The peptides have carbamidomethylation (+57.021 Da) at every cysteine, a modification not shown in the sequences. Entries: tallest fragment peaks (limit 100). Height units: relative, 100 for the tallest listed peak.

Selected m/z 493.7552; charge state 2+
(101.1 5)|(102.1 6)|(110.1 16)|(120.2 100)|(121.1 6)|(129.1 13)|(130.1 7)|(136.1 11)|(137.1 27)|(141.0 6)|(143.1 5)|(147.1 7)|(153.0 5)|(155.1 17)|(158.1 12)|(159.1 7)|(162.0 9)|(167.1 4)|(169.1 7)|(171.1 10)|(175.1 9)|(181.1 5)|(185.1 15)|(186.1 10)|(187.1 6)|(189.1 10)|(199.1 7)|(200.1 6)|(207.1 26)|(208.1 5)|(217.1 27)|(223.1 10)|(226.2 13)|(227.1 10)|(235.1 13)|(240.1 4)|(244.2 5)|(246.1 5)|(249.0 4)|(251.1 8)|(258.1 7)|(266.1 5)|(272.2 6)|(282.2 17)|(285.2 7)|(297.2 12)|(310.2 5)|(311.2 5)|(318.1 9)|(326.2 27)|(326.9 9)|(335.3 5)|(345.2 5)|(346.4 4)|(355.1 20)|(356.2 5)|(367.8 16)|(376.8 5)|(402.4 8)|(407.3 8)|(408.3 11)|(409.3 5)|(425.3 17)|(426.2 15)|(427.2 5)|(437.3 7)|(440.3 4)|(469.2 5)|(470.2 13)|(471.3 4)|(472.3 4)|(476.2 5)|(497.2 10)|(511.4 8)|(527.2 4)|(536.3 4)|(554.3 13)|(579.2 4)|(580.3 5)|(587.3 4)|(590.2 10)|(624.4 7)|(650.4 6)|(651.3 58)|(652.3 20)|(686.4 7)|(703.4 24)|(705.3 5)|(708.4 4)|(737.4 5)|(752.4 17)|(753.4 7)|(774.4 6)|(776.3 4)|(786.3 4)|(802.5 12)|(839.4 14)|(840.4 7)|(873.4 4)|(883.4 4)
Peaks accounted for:
y1 +K(+8.01) 155.1
y2 +A 226.2
y3 +A 297.2
y4 +Q 425.3
y5 +E 554.3
y6 +P 651.3
y6^2 326.2
y7 +T 752.4
y8 +S 839.4
b2 +FS 235.1
y1-H2O 137.1
y4-NH3 408.3
y5-H2O 536.3
b2-H2O 217.1
b3-H2O 318.1
a2 207.1
y6 iso1 652.3
y7 iso1 753.4
y8 iso1 840.4
Match: FSTPEQAAK(+8.01)
Estimated confidence: 99%
Next best: none
Modified residues: a heavy SILAC label on K9
Molecular formula: C37[13C]6H67N9[15N]2O15
Theoretical neutral mass: 985.4960 Da
Precursor error: -0.2 ppm
Backbone bonds with an ion: 8 of 8
Taxon: Homo sapiens

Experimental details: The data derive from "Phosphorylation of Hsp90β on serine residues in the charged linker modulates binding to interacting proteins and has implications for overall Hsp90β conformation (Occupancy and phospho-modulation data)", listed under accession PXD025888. Sample organism: Homo sapiens. Instrument for these spectra: Orbitrap Fusion. Fragments were measured at unit resolution, so match them within 0.5 m/z.